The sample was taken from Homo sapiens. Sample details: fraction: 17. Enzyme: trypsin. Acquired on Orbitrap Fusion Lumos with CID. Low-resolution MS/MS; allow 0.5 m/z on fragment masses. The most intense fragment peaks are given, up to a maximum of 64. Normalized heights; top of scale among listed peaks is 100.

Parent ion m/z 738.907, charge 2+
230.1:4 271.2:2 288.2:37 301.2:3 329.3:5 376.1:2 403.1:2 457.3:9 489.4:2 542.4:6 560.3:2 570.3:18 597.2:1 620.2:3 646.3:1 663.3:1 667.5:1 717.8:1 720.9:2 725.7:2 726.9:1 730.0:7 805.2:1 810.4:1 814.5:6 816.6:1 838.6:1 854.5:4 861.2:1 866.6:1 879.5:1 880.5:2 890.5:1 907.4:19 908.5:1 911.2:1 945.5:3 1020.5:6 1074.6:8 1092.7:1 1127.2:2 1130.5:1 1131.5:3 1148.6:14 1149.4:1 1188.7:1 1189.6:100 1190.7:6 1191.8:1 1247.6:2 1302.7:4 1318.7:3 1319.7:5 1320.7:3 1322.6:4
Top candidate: (tmt)-VQLPFMEDLR (confident, 99%)
Mods: a TMT 6/10/11-plex tag on the N-terminus; Formula: C64[13C]4H110N15[15N]O18S; Calculated monoisotopic mass: 1475.8009 Da; Explained intensity: 80%; Bonds covered: 8 of 9; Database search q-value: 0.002; Source protein: X-ray repair cross-complementing protein 5 (XRCC5, P13010); Position in protein: 422-431; Species: Homo sapiens; Peptide ends: one end was not made by the enzyme
Fragment annotation: b8 (1189.6), y2 (288.2), y7 (907.4), b3 (570.3), y9 (1148.6), b2 (457.3), b7 (1074.6), parent-H2O++ (730.0), y8 (1020.5), b5 (814.5), b8 isotope (1190.7), a3 (542.4), b1 (329.3), b9 (1302.7), b6 (945.5), a1 (301.2), y9-NH3 (1131.5), y7 isotope (908.5), y9 isotope (1149.4)